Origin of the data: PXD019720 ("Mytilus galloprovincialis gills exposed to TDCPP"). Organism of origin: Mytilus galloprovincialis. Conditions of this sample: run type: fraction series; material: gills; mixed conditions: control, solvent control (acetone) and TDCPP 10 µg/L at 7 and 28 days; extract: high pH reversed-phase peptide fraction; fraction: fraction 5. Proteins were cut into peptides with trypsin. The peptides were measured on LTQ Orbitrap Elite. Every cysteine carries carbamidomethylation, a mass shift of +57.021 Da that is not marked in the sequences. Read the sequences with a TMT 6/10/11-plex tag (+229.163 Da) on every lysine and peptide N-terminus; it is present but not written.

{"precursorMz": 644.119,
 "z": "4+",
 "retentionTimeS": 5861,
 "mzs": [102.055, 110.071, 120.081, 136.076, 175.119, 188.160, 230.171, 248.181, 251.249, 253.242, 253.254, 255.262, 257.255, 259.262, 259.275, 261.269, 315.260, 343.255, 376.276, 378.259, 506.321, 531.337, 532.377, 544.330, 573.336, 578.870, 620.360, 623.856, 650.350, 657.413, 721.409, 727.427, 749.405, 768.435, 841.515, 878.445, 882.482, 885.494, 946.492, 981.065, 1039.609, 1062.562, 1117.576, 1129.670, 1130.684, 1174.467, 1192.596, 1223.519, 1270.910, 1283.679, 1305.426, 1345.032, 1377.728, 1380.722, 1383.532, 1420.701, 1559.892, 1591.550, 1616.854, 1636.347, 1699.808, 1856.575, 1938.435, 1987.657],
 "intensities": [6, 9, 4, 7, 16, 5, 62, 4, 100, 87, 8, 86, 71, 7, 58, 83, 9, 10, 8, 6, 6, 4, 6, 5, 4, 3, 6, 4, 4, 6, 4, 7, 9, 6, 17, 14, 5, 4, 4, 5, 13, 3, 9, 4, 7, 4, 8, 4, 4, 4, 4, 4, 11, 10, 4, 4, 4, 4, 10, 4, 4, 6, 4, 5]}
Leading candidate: IYNEELAKDPTPPDKR, 0.90
Modified residues: only the fixed ones
Intensity explained: 22%
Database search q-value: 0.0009
Organism: Mytilus galloprovincialis
Order not fixed by the main ion series: L6-A7, K8-D9, P10-T11, P12-D14
Ion assignments:
230.171 tag ion
841.515 y5+
175.119 y1+
878.445 b5+
1039.609 y7+
343.255 b1+
315.260 a1+
749.405 b4+
136.076 imm. Y
727.427 y4-NH3+
102.055 imm. E
620.360 b3+
506.321 b2+
532.377 y2+
721.409 a4+
1062.562 b7+